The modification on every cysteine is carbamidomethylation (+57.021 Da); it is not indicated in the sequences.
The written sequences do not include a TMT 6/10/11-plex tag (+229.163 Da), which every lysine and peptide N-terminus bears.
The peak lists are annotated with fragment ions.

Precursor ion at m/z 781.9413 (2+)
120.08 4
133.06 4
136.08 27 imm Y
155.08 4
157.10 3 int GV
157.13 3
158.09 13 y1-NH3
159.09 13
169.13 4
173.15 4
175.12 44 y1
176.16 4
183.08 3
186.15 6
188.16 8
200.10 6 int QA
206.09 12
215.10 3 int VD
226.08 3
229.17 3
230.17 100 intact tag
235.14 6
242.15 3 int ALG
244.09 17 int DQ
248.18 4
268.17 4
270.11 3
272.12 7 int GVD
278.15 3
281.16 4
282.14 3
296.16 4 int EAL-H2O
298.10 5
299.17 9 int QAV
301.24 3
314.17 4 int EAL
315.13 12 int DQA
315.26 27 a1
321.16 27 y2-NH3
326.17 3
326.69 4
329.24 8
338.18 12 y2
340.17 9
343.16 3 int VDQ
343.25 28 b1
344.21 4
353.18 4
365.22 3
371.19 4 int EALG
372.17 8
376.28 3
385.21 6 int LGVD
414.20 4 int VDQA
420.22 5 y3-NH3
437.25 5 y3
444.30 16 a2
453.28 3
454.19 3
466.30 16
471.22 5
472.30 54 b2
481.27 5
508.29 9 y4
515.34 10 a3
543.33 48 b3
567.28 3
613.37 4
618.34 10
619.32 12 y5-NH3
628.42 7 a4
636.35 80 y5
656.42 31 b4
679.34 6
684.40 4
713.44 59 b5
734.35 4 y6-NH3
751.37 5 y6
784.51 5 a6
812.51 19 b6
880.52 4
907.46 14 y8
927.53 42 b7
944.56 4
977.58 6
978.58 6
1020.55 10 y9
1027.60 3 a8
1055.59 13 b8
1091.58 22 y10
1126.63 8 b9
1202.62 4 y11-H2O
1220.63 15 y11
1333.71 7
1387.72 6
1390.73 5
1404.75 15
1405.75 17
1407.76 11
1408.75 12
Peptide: LEALGVDQAVYR - very high
Formula: C67[13C]4H116N17[15N]O21 | Share of listed intensity explained: 74% | Backbone bonds with an ion: 11 of 11 | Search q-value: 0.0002 | Organism: Rattus norvegicus | Measured neutral mass: 1561.868 Da

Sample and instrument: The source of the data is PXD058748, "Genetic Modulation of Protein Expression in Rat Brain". Organism(s): Rattus norvegicus. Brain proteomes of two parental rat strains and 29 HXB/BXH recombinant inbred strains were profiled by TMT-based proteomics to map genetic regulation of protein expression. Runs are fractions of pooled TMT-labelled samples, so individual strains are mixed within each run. Sample conditions: material: whole brain. Digested with trypsin. Run on Orbitrap Fusion, fragmented with HCD.